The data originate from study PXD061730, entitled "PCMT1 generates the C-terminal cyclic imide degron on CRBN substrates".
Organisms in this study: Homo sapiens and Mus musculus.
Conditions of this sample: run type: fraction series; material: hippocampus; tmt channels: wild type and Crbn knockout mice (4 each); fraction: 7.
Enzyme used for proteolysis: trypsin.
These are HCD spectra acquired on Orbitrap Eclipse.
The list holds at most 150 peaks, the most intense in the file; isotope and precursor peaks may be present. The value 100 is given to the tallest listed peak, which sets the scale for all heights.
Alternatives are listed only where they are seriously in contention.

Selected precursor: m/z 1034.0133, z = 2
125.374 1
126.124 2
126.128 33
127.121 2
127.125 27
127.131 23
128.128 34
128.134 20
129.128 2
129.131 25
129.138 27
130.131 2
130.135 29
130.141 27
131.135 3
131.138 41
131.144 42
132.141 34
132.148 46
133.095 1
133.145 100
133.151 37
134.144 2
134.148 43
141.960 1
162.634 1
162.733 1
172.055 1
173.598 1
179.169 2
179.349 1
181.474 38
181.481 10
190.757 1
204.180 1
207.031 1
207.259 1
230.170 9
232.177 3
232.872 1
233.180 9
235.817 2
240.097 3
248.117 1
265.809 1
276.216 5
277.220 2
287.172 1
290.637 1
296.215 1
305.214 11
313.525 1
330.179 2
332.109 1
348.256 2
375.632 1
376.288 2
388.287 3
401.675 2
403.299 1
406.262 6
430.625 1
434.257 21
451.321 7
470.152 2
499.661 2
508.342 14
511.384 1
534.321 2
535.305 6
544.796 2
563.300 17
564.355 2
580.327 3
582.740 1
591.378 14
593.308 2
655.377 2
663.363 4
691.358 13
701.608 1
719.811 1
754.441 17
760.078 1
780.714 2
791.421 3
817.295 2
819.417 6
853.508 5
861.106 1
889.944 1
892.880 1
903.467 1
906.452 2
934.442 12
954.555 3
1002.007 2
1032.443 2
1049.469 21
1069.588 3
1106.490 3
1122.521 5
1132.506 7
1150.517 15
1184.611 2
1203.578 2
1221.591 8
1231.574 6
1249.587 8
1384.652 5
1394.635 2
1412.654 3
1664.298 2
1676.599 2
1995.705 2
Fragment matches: y1 +K(+304.21) (451.321); y2 +G (508.342); y3 +M(+15.99) (655.377); b1 +(+304.21)-E (434.257); b2 +E (563.300); b3 +Q (691.358); b4 +Q (819.417); b5 +D (934.442); b6 +D (1049.469); b7 +T (1150.517); b8 +V (1249.587); b9 +Y (1412.654); y3-CH4SO (591.378); y4-CH4SO (754.441); y5-CH4SO (853.508); y6-CH4SO (954.555); y7-CH4SO (1069.588); y8-CH4SO (1184.611); b7-H2O (1132.506); b8-H2O (1231.574); b9-H2O (1394.635); a1 (406.262); a2 (535.305); a3 (663.363); a4 (791.421); a5 (906.452); a7 (1122.521); a8 (1221.591); a9 (1384.652); int DDT (332.109); tag ion (305.214); reporter (126.124); reporter (126.128); reporter (127.121); reporter (127.125); reporter (127.131); reporter (128.128); reporter (128.134); reporter (129.128); reporter (129.131); reporter (129.138); reporter (130.131); reporter (130.135); reporter (130.141); reporter (131.135); reporter (131.138); reporter (131.144); reporter (132.141); reporter (132.148); reporter (133.145); reporter (133.151); reporter (134.144); reporter (134.148)
Proposed sequence: (+304.21)-EEQQDDTVYM(+15.99)GK(+304.21)
Estimated probability: 99%
Other contenders: none close
PTMs: a TMTpro tag on the N-terminus, oxidation on M10 and a TMTpro tag on K12; Calculated monoisotopic mass: 2066.0123 Da; Error: -0.1 ppm; Cleavages seen: 11 of 11; Measured neutral mass: 2066.012 Da; Order taken from the database: none